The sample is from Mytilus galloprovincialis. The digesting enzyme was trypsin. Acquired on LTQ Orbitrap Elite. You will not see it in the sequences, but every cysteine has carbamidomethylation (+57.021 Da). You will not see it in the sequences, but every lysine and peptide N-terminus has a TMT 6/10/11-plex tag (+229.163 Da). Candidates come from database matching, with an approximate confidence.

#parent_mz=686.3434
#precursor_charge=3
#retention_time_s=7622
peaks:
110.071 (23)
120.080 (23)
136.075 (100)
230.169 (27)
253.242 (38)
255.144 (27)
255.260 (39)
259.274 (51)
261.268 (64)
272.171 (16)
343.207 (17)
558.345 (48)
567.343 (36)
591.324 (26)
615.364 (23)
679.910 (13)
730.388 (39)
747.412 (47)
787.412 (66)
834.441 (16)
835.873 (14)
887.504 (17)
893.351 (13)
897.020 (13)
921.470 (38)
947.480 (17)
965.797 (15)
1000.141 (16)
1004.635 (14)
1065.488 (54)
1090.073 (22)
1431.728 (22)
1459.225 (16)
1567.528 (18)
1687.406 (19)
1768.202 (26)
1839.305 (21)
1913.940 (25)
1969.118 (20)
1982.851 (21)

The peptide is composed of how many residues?
Peptide length = 18 residues.

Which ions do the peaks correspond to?
immonium Y 136.075
b6 787.412
b8 1065.488
b3 558.345
y7 747.412
b5 730.388
y9 921.470
intact tag 230.169
y2-NH3 255.144
y5 591.324
immonium F 120.080
b4 615.364
y3 343.207
y8 834.441
y2 272.171

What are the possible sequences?
TNIGDGYDASSGVFTAPR
ID confidence: secure, 99%

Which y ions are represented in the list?
y2, y3, y5, y7, y8 and y9.

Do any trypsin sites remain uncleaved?
No, none.

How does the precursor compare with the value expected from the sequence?
Compared with the calculated m/z (686.3428), the error amounts to +0.9 ppm.

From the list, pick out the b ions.
b3, b4, b5, b6 and b8.